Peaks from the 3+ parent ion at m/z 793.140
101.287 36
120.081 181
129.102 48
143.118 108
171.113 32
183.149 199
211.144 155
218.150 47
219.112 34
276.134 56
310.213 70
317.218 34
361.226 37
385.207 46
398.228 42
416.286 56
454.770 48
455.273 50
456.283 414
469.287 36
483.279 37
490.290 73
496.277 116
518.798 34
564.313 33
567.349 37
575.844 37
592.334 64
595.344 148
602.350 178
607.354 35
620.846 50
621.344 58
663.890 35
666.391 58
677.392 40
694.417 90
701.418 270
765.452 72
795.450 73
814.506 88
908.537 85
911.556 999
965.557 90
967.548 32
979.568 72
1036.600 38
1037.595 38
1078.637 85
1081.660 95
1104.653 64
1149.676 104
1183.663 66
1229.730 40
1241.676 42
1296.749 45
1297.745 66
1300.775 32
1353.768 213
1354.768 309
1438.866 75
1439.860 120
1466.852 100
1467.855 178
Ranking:
1. GLPLERWLIAFGIPLVGEVVAK - 99%
Mods: none; Molecular formula: C115H185N27O27; Calculated monoisotopic mass: 2376.3933 Da; Matched intensity: 77%; Backbone bonds with an ion: 14 of 21; Source protein: DNA ligase (ligA, B2UL69); Organism: Akkermansia muciniphila; Residues the ladder does not order: G1-L2, P3-R6, W7-L8, G17-E18, A21-K22
Peak labels:
* 911.56 = y9
* 456.28 = y9^2
* 1354.77 = b12 iso1
* 701.42 = y7
* 1353.77 = b12
* 183.15 = LP-CO internal
* 120.08 = imm(F)
* 602.35 = y6
* 1467.86 = b13 iso1
* 211.14 = LP internal
* 595.34 = PLVGEV internal
* 496.28 = PLVGE internal
* 143.12 = a2
* 1149.68 = b10
* 1466.85 = b13
* 1081.66 = y11
* 965.56 = b8
* 814.51 = y8
* 1078.64 = b9
* 908.54 = b17-NH3^2
* 795.45 = PLERWL internal
* 310.21 = PLV internal
* 1297.75 = b11 iso1
* 666.39 = b6
* 276.13 = AFG internal
* 416.29 = y4
* 129.10 = y1-H2O
* 218.15 = y2
* 385.21 = VGEV internal
* 1296.75 = b11
* 677.39 = b12^2
* 483.28 = b8^2
* 317.22 = y3
* 219.11 = AF internal
* 171.11 = b2

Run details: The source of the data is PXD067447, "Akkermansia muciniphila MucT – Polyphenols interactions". This one is from Akkermansia muciniphila ATCC BAA-835. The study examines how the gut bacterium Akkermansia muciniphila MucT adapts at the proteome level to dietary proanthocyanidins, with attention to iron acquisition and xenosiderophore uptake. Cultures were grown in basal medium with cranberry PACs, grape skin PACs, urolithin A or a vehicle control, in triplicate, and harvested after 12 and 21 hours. Conditions of this sample: strain: MucT (ATCC BAA-835); material: cells; medium: basal medium; treatment: vehicle control; time: 12 h. Protease used: trypsin. The mass spectrometer used was Orbitrap Exploris 480, with HCD as the fragmentation method.